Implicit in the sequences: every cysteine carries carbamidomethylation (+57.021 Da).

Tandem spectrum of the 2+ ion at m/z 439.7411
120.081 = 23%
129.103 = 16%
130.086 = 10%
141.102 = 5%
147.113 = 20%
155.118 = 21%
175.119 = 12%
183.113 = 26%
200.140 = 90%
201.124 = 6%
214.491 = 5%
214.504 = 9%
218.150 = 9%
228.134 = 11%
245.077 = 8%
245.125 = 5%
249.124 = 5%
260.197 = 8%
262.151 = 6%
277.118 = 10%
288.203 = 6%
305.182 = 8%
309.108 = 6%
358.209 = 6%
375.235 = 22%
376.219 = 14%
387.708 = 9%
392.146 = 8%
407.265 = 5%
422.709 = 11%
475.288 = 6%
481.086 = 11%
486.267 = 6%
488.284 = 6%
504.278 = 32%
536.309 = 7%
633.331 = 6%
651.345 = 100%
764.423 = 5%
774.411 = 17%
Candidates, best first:
1) NLFELSR (confidence 99%)
Modified residues: none
Monoisotopic mass: 877.4658 Da
Precursor mass error: +2.1 ppm
Explained intensity: 62%
Bond coverage: 5 of 6
Source protein: Acetyl-coenzyme A carboxylase carboxyl transferase subunit alpha (accA, B9L7W0)
Residues: 173-179
Precursor neutral mass: 877.468 Da
Explained peaks: Imm-F 120.081; y1 175.119; int LS-18 183.113; a2 200.140; int LS 201.124; b2 228.134; y2-17 245.125; int FE-28 249.124; y2 262.151; int FE 277.118; y3-17 358.209; y3 375.235; y4-18 486.267; y4 504.278; y5-18 633.331; y5 651.345

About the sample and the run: Species of origin: Nautilia sp. PV-1. Experimental condition: strain: PV-1; material: cells; genome: NZ_CP026530. The proteins were cleaved with trypsin. Instrument | Q Exactive HF.